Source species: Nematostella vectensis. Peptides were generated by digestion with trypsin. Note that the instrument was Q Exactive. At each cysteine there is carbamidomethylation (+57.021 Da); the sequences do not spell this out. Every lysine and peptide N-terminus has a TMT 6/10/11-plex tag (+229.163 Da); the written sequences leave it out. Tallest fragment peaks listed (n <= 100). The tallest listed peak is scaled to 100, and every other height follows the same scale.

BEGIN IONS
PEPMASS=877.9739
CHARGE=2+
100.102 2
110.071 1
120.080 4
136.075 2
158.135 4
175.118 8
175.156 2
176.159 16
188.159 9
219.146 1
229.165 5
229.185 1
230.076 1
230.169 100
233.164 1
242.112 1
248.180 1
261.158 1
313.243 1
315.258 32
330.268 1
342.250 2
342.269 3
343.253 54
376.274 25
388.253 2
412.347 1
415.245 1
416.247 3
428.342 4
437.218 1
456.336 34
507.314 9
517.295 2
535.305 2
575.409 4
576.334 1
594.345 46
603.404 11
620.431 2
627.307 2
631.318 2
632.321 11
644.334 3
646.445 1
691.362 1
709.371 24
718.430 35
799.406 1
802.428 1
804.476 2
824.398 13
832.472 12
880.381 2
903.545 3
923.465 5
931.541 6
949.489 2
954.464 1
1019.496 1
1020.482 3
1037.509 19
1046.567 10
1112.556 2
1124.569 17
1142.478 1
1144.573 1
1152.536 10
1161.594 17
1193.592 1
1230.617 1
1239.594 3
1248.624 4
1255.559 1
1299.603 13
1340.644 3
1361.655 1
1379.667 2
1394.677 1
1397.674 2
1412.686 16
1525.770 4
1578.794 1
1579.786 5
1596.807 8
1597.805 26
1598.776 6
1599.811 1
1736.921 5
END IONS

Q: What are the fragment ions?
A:
- 376.274: y1
- 507.314: y2
- 594.345: y3
- 709.371: y4
- 824.398: y5
- 923.465: y6
- 1037.509: y7
- 1152.536: y8
- 1299.603: y9
- 1412.686: y10
- 343.253: b1
- 456.336: b2
- 603.404: b3
- 718.430: b4
- 832.472: b5
- 931.541: b6
- 1046.567: b7
- 1161.594: b8
- 1248.624: b9
- 1379.667: b10
- 576.334: y3-18
- 691.362: y4-18
- 1019.496: y7-18
- 1020.482: y7-17
- 1394.677: y10-18
- 1144.573: b8-17
- 1230.617: b9-18
- 1361.655: b10-18
- 315.258: a1
- 428.342: a2
- 575.409: a3
- 804.476: a5
- 903.545: a6
- 230.076: DN internal
- 233.164: LF-28 internal
- 261.158: LF internal
- 120.080: imm F
- 230.169: cleaved tag

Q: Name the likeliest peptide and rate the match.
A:
- ILFDNVDDSMK (confidence 99%)

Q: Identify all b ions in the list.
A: b1, b2, b3, b4, b5, b6, b7, b8, b9 and b10.

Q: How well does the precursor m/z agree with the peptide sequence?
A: The calculated m/z equals 877.9736; accordingly, the error equals +0.4 ppm.